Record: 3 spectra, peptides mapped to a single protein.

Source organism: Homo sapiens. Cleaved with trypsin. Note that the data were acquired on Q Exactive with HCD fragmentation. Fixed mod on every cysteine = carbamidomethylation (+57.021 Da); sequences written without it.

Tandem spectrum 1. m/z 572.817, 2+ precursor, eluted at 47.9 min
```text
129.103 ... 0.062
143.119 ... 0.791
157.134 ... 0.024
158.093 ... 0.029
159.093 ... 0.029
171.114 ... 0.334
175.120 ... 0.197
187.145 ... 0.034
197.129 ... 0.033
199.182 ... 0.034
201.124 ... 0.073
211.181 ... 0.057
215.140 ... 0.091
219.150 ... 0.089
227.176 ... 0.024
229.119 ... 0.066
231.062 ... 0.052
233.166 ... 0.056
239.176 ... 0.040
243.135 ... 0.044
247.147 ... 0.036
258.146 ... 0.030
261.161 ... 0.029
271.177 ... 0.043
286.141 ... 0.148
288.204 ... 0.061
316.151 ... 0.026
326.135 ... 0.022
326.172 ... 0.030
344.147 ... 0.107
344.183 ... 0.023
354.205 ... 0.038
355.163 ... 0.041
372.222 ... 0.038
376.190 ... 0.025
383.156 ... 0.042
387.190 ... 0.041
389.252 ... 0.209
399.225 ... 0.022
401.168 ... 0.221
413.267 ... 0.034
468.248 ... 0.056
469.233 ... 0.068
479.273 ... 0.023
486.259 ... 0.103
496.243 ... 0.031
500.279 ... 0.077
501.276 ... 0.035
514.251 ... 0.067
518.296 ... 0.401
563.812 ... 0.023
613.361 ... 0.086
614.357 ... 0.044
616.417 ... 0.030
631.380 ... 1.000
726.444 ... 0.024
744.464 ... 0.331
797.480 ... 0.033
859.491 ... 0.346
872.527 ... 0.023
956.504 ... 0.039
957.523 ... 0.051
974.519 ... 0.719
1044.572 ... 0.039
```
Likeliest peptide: GLDDILETIR
ID confidence: 0.99
Fragment assignments:
143.119,a2
158.093,y1-NH3
171.114,b2
175.120,y1
187.145,int. TI-CO
197.129,int. TI-H2O
199.182,int. IL-CO
201.124,int. LD-CO
215.140,int. TI
227.176,int. IL
229.119,int. LD
231.062,int. DD
243.135,int. LE
258.146,a3
271.177,y2-NH3
286.141,b3
288.204,y2
326.172,int. LET-H2O
344.147,int. LDD
344.183,int. LET
372.222,y3-NH3
383.156,b4-H2O
389.252,y3
401.168,b4
486.259,a5
496.243,b5-H2O
500.279,y4-H2O
514.251,b5
518.296,y4
563.812,parent-H2O^2+
614.357,y5-NH3
631.380,y5
744.464,y6
859.491,y7
956.504,y8-H2O
974.519,y8

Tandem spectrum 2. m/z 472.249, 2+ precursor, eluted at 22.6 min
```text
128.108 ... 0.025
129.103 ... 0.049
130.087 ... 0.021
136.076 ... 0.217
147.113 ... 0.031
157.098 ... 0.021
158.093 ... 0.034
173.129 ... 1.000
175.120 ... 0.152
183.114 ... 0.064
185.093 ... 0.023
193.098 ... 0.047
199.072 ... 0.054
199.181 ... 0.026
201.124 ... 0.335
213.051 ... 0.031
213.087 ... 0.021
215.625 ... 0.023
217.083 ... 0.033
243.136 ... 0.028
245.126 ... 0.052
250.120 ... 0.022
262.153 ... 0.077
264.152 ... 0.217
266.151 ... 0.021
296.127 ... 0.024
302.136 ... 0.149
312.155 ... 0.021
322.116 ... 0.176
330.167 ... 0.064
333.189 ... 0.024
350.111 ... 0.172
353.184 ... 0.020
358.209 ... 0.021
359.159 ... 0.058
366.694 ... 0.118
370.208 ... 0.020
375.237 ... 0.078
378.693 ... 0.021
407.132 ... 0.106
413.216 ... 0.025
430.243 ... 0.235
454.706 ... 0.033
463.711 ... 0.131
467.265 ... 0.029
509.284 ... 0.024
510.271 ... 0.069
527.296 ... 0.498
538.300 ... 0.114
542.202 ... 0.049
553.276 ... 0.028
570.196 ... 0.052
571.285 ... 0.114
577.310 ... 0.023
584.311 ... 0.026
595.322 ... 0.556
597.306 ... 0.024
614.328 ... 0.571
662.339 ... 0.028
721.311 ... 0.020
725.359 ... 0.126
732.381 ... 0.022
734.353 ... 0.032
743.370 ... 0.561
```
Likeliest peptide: SLESPPASR
ID confidence: 0.99
Fragment assignments:
157.098,int. SP-CO
158.093,y1-NH3
173.129,a2
175.120,y1
183.114,b2-H2O
185.093,int. SP
199.072,int. ES-H2O
201.124,b2
215.625,y4^2+
217.083,int. ES
243.136,int. LE
245.126,y2-NH3
262.153,y2
264.152,y5^2+
266.151,int. PPA
312.155,b3-H2O
330.167,b3
333.189,y3
353.184,int. SPPA
413.216,y4-NH3
430.243,y4
509.284,y5-H2O
510.271,y5-NH3
527.296,y5
597.306,y6-NH3
614.328,y6
725.359,y7-H2O
743.370,y7

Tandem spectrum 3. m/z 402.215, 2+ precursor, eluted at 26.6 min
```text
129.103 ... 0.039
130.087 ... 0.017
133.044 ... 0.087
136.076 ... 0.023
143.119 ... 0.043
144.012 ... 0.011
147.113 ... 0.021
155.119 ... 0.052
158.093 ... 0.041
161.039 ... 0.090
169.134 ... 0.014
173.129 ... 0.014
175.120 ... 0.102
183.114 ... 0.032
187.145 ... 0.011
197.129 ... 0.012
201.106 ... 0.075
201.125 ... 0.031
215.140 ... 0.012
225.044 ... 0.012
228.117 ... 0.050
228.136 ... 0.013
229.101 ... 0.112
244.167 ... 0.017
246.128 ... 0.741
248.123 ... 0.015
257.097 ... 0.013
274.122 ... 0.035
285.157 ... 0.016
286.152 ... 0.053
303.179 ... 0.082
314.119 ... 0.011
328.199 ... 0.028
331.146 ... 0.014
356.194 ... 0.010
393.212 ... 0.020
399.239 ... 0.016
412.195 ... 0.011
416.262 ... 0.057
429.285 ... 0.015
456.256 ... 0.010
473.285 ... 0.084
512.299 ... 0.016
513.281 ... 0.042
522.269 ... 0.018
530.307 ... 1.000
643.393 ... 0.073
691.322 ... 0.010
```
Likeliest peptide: CIGGLGAR
ID confidence: 0.99
Fragment assignments:
133.044,a1
158.093,y1-NH3
175.120,y1
228.136,int. IGG
246.128,a2
274.122,b2
285.157,int. GGLG
286.152,y3-NH3
303.179,y3
331.146,b3
393.212,parent-H2O^2+
399.239,y4-NH3
416.262,y4
456.256,y5-NH3
473.285,y5
513.281,y6-NH3
530.307,y6
643.393,y7

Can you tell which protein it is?
Phakinin (BFSP2, Q13515).

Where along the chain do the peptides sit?
SLESPPASR (35-43), CIGGLGAR (65-72), GLDDILETIR (267-276).

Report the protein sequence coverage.
Coverage 7% (27/415 residues).